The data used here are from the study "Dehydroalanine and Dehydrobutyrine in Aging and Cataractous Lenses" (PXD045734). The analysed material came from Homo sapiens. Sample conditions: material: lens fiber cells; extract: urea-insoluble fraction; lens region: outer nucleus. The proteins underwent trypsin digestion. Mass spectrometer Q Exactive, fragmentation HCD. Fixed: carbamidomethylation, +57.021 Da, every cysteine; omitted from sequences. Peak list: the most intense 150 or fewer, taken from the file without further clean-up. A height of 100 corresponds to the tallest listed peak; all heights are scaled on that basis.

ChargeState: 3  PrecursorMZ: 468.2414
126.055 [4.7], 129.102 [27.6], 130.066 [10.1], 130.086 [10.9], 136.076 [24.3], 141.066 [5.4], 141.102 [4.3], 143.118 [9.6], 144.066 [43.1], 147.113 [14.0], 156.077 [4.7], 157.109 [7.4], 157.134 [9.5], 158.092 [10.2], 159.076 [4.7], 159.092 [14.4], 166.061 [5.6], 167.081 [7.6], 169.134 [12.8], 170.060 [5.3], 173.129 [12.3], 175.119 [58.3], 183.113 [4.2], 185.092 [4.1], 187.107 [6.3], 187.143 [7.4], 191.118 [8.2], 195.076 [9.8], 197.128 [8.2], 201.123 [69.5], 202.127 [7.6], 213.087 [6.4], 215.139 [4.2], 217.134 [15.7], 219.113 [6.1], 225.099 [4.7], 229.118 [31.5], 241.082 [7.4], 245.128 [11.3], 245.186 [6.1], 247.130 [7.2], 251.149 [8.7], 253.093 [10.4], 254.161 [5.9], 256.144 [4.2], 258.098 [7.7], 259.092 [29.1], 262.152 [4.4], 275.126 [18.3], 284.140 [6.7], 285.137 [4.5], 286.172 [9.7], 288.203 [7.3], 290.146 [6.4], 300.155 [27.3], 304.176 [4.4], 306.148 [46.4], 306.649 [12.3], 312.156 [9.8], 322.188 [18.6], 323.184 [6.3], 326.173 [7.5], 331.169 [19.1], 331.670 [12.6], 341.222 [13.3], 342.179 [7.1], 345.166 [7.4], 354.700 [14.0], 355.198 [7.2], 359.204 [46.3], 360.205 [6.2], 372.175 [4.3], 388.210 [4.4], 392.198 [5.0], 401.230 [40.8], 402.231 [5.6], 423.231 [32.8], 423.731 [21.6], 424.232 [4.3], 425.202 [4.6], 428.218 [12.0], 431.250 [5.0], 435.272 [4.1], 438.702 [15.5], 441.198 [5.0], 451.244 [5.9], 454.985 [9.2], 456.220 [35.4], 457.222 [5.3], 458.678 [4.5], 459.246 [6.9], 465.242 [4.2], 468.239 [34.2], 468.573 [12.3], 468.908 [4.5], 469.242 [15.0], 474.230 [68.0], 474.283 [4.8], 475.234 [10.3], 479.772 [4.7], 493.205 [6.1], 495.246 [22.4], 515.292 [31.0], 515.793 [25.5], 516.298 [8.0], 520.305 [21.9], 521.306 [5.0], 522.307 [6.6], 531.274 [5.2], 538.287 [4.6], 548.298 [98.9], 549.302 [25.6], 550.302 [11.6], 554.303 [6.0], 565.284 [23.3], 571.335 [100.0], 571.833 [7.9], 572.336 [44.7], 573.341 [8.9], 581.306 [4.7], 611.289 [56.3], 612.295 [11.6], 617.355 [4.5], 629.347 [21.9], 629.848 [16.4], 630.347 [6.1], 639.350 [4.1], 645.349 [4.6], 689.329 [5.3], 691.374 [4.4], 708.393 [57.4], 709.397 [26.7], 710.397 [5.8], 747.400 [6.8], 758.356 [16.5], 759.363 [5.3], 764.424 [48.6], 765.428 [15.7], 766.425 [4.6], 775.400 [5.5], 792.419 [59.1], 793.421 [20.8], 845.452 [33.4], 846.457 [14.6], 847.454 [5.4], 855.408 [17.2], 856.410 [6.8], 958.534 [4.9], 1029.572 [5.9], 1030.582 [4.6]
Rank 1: RPFFPFHS(+27.99)PSR, probability 90%
Precursor mass error: +5.8 ppm
Intensity explained: 38%
Cleavages seen: 9 of 10
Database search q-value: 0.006
Protein: Alpha-crystallin B chain (CRYAB, P02511)
Protein positions: 12-22
Neutral mass: 1401.702 Da
Order not shown by the fragments: R1-P2
Ions assigned: 157.109 = y(1)-H2O; 158.092 = y(1)-NH3; 175.119 = y(1); 254.161 = b(2); 262.152 = y(2); 306.148 = y(5)++; 306.649 = y(5)++ M+1; 342.179 = y(3)-NH3; 359.204 = y(3); 360.205 = y(3) M+1; 392.198 = internal PFF; 401.230 = b(3); 402.231 = b(3) M+1; 456.220 = y(4)-H2O; 457.222 = y(4)-H2O M+1; 465.242 = b(7)++; 468.239 = precursor+++; 468.573 = precursor+++ M+1; 468.908 = precursor+++ M+2; 474.230 = y(4); 475.234 = y(4) M+1; 520.305 = a(4); 521.306 = a(4) M+1; 531.274 = b(4)-NH3; 548.298 = b(4); 549.302 = b(4) M+1; 550.302 = b(4) M+2; 611.289 = y(5); 612.295 = y(5) M+1; 617.355 = a(5); 645.349 = b(5); 758.356 = y(6); 759.363 = y(6) M+1; 764.424 = a(6); 765.428 = a(6) M+1; 766.425 = a(6) M+2; 792.419 = b(6); 793.421 = b(6) M+1; 855.408 = y(7); 856.410 = y(7) M+1